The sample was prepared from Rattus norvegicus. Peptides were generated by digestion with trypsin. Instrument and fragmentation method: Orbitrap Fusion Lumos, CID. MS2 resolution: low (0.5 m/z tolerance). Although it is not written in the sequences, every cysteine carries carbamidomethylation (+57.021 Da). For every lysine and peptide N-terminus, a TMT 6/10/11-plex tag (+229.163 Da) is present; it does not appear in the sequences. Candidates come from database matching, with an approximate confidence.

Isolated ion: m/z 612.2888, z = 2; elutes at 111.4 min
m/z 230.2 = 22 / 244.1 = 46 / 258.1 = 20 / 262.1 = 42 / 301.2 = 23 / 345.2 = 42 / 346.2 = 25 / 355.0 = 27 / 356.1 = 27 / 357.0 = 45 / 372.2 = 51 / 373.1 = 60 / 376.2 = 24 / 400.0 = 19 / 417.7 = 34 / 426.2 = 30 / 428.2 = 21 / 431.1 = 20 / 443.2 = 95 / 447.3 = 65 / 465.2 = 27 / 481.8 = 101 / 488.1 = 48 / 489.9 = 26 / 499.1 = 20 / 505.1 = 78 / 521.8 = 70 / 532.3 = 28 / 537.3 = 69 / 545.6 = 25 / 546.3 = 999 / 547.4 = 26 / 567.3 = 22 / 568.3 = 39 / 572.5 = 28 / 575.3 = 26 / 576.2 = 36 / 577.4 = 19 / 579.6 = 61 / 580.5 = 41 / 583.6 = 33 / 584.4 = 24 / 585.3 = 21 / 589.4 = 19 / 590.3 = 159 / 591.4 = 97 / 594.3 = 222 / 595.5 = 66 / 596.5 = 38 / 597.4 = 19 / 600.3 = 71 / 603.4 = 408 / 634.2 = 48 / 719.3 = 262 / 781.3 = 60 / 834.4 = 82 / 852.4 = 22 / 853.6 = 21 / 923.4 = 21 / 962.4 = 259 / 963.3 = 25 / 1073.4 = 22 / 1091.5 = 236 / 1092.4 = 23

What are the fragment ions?
y2 at 262.1, y4 at 505.1, y5 at 634.2, y6 at 781.3, y7 at 852.4, y8 at 923.4, b1 at 301.2, b2 at 372.2, b3 at 443.2, b4 at 590.3, b5 at 719.3, b6 at 834.4, b7 at 962.4, b8 at 1091.5, y2-H2O at 244.1, y3-NH3 at 373.1, y4-NH3 at 488.1, b8-H2O at 1073.4, parent-H2O^2+ at 603.4, b7 isotope at 963.3, b8 isotope at 1092.4

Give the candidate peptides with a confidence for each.
AAAFEDQEN 0.99

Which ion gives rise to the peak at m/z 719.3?
m/z 719.3 is due to b5, that is, the first 5 residues (AAAFE), charge 1+.

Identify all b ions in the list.
b1, b2, b3, b4, b5, b6, b7 and b8.

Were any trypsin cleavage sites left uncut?
Missed cleavages: none.

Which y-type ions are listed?
y2, y4, y5, y6, y7 and y8.